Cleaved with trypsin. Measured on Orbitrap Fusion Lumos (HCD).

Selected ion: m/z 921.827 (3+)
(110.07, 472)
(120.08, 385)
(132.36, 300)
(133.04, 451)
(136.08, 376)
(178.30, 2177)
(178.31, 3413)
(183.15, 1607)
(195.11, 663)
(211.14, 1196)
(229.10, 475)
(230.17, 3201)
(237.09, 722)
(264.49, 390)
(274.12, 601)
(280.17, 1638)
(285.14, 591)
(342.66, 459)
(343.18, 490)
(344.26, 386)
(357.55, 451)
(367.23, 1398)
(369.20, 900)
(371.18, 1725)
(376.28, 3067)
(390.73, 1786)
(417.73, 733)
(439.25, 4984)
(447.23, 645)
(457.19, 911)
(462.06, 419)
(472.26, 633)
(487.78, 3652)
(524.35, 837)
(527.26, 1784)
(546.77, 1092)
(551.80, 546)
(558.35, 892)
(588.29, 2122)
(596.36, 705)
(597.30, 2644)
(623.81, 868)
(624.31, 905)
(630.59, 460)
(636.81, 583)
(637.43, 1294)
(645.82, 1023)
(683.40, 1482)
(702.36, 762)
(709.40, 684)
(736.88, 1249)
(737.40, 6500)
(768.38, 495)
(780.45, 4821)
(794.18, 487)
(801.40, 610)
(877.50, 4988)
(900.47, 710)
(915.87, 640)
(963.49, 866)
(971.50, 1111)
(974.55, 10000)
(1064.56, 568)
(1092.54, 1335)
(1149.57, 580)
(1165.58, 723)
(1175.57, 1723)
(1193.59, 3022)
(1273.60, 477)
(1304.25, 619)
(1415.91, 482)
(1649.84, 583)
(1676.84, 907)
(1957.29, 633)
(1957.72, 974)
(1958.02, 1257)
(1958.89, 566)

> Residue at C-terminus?
Lysine, written K.

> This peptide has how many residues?
20 residues long.

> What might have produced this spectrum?
[+229.1629]-HC[+57.0215]PLPEETPLC[+57.0215]LIPPPSGYK[+229.1629] - almost certain

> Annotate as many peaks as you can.
376.28 → y1 +K[+229.1629]
596.36 → y3 +GY
683.40 → y4 +S
780.45 → y5 +P
390.73 → y5(2+)
877.50 → y6 +P
439.25 → y6(2+)
974.55 → y7 +P
487.78 → y7(2+)
367.23 → b1 +[+229.1629]-H
527.26 → b2 +C[+57.0215]
624.31 → b3 +P
737.40 → b4 +L
369.20 → b4(2+)
417.73 → b5(2+) +P
963.49 → b6 +E
1092.54 → b7 +E
546.77 → b7(2+)
1193.59 → b8 +T
597.30 → b8(2+)
645.82 → b9(2+) +P
702.36 → b10(2+) +L
1676.84 → b12 +C[+57.0215]L
1175.57 → b8-18
588.29 → b8-18(2+)
636.81 → b9-18(2+)
709.40 → a4
1165.58 → a8
183.15 → internal PL-28
195.11 → internal PP
211.14 → internal PL
274.12 → internal LC[+57.0215]
371.18 → internal C[+57.0215]PL
457.19 → internal PEET
110.07 → immonium H
133.04 → immonium C(cam)
136.08 → immonium Y
230.17 → intact tag